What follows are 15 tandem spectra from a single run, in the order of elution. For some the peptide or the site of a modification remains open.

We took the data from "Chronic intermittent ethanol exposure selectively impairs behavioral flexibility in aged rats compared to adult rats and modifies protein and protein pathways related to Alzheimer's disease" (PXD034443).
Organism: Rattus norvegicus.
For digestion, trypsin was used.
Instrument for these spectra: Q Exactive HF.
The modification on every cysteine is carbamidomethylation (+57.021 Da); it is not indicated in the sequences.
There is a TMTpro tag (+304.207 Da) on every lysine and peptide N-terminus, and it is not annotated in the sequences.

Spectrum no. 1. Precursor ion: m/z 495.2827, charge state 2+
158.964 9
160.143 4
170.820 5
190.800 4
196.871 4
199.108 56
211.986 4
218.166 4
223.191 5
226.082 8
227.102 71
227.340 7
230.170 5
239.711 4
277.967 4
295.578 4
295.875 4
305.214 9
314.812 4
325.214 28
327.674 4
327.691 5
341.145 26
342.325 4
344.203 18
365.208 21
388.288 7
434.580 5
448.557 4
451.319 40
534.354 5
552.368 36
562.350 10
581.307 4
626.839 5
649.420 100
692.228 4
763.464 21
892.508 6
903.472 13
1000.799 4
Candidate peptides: not identified

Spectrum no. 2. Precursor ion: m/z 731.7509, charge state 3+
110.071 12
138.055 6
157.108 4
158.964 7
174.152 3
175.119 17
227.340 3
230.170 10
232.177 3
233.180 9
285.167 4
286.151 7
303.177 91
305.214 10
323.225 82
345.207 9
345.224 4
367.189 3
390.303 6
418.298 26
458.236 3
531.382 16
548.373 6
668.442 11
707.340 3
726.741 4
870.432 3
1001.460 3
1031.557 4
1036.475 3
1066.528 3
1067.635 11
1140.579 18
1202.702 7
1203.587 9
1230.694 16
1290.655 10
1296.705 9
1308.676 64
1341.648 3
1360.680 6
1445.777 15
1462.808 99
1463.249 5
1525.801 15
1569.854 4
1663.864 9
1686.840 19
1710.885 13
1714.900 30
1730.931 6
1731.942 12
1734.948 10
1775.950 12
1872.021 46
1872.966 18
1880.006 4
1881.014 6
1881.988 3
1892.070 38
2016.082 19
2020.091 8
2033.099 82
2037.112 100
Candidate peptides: unidentified

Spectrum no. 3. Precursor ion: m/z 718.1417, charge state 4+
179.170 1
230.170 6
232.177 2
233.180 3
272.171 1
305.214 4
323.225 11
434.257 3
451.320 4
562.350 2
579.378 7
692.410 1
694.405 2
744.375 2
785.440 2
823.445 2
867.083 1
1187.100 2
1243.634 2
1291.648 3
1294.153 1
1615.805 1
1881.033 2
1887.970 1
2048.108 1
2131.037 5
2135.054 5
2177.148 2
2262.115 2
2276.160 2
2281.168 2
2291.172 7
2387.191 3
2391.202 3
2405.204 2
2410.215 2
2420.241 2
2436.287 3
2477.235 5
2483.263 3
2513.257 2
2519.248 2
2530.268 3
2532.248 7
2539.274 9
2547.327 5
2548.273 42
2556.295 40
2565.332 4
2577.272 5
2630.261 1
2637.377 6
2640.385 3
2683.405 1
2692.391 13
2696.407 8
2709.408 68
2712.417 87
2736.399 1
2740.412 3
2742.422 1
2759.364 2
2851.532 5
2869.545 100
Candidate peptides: not identified

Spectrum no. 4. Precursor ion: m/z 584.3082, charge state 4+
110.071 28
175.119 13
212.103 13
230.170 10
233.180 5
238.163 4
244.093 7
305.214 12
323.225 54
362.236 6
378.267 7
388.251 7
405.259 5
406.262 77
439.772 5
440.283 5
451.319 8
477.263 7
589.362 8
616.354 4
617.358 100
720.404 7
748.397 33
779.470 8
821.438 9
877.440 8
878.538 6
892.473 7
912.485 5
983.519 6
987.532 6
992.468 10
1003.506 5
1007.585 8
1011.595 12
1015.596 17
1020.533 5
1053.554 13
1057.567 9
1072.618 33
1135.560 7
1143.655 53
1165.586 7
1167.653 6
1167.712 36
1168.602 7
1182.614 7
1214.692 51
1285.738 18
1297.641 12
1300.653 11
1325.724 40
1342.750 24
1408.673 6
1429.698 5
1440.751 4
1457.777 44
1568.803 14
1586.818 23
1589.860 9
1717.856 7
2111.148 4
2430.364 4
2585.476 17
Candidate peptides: unknown

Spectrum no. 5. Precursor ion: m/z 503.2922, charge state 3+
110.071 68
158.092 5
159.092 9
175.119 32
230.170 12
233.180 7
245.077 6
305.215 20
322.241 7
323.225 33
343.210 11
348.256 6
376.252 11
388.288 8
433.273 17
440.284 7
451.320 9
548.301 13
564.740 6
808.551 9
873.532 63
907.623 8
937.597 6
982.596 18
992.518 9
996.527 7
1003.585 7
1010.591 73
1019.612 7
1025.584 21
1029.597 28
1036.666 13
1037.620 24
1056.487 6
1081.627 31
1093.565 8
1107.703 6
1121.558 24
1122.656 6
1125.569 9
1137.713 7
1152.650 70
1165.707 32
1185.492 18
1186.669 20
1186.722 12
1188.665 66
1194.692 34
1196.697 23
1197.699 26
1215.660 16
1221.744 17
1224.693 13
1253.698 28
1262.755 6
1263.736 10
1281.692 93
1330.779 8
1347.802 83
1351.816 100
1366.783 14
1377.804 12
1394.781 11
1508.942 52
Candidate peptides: not identified

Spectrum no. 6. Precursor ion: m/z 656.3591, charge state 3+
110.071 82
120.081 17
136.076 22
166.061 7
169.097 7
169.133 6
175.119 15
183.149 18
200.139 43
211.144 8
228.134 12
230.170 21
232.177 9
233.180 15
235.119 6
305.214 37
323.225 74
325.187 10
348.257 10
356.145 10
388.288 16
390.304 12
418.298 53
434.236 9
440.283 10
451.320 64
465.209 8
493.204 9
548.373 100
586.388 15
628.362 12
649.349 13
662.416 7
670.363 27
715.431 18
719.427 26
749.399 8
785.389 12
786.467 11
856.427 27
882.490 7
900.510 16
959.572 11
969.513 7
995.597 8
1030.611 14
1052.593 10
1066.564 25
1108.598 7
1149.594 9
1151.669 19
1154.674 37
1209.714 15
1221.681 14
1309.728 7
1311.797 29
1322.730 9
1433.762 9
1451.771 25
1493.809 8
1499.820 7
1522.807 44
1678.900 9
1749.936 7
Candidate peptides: no confident match

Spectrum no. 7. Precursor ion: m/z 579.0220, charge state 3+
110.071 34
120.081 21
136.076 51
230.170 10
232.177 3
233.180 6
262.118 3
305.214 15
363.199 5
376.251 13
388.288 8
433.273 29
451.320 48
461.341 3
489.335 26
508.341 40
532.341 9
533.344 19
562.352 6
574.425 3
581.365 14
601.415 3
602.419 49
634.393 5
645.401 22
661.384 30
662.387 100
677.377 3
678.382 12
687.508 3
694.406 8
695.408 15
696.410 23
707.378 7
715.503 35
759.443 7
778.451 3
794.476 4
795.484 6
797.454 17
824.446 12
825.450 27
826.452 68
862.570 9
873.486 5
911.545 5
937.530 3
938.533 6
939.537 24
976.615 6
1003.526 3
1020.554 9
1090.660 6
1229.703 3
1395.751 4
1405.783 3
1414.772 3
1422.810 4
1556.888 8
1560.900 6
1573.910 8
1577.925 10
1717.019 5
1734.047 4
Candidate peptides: unknown

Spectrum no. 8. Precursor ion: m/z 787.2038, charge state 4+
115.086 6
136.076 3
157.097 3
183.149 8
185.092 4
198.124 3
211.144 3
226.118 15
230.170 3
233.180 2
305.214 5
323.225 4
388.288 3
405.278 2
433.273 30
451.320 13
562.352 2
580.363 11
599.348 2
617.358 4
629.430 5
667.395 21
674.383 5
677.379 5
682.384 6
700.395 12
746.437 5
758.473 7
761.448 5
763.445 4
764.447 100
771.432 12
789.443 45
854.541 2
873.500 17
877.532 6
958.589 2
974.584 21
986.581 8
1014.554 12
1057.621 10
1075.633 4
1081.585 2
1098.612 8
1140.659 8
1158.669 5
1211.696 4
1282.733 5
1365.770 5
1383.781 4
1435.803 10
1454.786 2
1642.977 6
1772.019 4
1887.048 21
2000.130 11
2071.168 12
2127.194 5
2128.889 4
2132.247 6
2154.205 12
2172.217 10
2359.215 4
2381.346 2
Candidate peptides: {"QPSTAPQPVKEDIATPLPSEK": "99%"}
Calculated monoisotopic mass: 3144.7852 Da
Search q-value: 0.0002
Marked peaks:
115.086 6 n/a
136.076 3 n/a
157.097 3 internal-PS-CO
183.149 8 internal-PL-CO
185.092 4 internal-PS
198.124 3 internal-PQ-CO
211.144 3 internal-PL
226.118 15 internal-PQ
230.170 3 n/a
233.180 2 n/a
305.214 5 whole tag
323.225 4 n/a
388.288 3 n/a
405.278 2 a_1
433.273 30 b_1
451.320 13 y_1
562.352 2 y_2-H2O
580.363 11 y_2
599.348 2 b_3-H2O
617.358 4 b_3
629.430 5 internal-PVK
667.395 21 y_3
674.383 5 n/a
677.379 5 internal-KED
682.384 6 n/a
700.395 12 b_4-H2O
746.437 5 y_4-H2O
758.473 7 internal-PVKE
761.448 5 a_5
763.445 4 n/a
764.447 100 y_4
771.432 12 b_5-H2O
789.443 45 b_5
854.541 2 internal-PQPVK
873.500 17 internal-PVKED
877.532 6 y_5
958.589 2 n/a
974.584 21 y_6
986.581 8 internal-PVKEDI
1014.554 12 b_7
1057.621 10 y_7-H2O
1075.633 4 y_7
1081.585 2 n/a
1098.612 8 n/a
1140.659 8 n/a
1158.669 5 n/a
1211.696 4 n/a
1282.733 5 n/a
1365.770 5 n/a
1383.781 4 n/a
1435.803 10 n/a
1454.786 2 n/a
1642.977 6 b_10
1772.019 4 b_11
1887.048 21 b_12
2000.130 11 b_13
2071.168 12 b_14
2127.194 5 n/a
2128.889 4 n/a
2132.247 6 y_14
2154.205 12 b_15-H2O
2172.217 10 b_15
2359.215 4 n/a
2381.346 2 n/a

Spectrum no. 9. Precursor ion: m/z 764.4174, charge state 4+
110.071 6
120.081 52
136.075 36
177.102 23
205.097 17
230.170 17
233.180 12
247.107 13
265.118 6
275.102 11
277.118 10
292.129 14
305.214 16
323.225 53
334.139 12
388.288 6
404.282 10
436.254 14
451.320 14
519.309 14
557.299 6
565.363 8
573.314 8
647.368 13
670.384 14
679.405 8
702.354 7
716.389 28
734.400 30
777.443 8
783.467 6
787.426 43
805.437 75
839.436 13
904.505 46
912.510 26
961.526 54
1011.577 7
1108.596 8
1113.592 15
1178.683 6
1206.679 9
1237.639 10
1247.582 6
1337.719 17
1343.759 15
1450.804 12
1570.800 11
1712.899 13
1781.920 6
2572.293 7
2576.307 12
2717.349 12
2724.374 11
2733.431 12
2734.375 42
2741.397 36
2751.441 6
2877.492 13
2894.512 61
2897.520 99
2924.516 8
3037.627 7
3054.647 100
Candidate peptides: not identified
A peptide near this m/z would explain some peaks: DHIIEVVGSSM(+15.99)PLIGDHQDEDK [z=4] - 451.320 = y_1; 557.299 = b_2; 670.384 = b_3; 783.467 = b_4; 912.510 = b_5; 1011.577 = b_6; 1247.582 = y_8; 1570.800 = y_11

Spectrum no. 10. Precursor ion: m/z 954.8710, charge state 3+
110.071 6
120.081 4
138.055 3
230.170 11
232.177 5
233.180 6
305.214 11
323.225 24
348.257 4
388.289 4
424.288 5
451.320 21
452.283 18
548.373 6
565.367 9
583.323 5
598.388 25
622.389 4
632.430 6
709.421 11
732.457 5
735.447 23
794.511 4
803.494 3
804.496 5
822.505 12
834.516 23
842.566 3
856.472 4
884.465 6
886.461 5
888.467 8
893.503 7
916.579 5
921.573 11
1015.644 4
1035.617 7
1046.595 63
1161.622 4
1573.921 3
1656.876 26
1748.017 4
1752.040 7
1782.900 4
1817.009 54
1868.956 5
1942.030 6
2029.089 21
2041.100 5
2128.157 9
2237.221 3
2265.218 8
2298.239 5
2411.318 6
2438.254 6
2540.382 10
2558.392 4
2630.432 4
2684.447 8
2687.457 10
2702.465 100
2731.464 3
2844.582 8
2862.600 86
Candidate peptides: unknown
A peptide near this m/z would explain some peaks: SNLLALVGGGSSPK [z=2] - 451.320 = y_1; 548.373 = y_2; 732.457 = b_4; 803.494 = b_5; 893.503 = y_7; 916.579 = b_6; 1015.644 = b_7

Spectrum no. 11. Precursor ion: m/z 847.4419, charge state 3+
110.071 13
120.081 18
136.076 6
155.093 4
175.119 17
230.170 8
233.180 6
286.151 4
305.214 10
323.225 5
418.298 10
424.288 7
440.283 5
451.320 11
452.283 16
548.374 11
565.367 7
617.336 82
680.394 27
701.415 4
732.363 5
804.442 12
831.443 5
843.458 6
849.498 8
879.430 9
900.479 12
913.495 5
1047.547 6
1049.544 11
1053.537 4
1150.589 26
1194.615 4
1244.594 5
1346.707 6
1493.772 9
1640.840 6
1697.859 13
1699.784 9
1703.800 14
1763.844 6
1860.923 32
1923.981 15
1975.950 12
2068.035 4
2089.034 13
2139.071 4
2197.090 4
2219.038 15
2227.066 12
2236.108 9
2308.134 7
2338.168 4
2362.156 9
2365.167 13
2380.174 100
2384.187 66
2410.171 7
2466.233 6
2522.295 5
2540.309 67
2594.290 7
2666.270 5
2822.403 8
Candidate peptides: unidentified

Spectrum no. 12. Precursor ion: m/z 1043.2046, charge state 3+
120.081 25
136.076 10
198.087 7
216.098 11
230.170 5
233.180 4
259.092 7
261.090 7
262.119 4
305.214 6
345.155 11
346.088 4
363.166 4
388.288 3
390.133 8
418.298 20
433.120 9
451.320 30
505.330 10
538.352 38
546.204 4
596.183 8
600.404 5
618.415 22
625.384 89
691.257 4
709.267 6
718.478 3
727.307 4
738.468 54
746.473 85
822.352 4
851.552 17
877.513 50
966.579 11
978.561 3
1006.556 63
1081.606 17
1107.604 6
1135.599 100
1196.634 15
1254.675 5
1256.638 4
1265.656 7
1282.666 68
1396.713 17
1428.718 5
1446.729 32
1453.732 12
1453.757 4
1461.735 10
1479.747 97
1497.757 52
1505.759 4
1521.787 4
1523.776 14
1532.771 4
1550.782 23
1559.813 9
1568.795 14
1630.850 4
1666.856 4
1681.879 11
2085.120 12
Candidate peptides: none found

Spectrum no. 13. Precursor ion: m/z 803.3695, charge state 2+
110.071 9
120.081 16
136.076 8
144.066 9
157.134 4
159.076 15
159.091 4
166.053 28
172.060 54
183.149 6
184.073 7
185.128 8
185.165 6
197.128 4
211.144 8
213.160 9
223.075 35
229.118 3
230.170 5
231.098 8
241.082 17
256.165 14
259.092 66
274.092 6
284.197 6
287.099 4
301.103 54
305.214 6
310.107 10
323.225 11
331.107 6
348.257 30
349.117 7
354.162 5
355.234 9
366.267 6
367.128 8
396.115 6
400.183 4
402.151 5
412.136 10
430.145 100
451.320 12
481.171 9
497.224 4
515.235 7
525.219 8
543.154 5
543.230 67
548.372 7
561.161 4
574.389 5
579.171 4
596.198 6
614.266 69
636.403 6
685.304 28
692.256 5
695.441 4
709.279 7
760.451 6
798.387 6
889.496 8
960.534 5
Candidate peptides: no peptide assigned

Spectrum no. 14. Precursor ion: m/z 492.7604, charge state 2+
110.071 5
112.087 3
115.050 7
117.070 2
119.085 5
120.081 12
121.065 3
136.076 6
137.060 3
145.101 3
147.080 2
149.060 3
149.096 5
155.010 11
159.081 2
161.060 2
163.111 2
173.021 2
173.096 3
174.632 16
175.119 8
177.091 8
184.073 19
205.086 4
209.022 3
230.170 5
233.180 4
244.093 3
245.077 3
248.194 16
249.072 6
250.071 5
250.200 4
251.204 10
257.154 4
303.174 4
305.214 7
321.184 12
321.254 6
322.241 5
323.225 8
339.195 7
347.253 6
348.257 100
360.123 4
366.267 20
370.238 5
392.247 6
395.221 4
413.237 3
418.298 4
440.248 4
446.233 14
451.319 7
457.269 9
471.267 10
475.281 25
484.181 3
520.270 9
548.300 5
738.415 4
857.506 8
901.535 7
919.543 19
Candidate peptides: no reliable match

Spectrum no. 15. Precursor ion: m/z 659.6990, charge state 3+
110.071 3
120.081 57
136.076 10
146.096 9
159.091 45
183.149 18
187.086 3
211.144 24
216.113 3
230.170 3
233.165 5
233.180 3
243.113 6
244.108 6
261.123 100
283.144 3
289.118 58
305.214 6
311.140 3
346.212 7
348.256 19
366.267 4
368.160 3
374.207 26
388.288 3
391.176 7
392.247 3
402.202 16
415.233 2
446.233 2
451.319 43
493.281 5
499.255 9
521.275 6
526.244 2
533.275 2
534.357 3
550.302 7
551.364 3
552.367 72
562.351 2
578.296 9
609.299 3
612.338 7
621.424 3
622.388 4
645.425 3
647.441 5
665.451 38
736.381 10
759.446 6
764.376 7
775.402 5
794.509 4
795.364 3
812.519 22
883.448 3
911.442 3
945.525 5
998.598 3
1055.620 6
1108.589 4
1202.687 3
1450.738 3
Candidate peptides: no confident match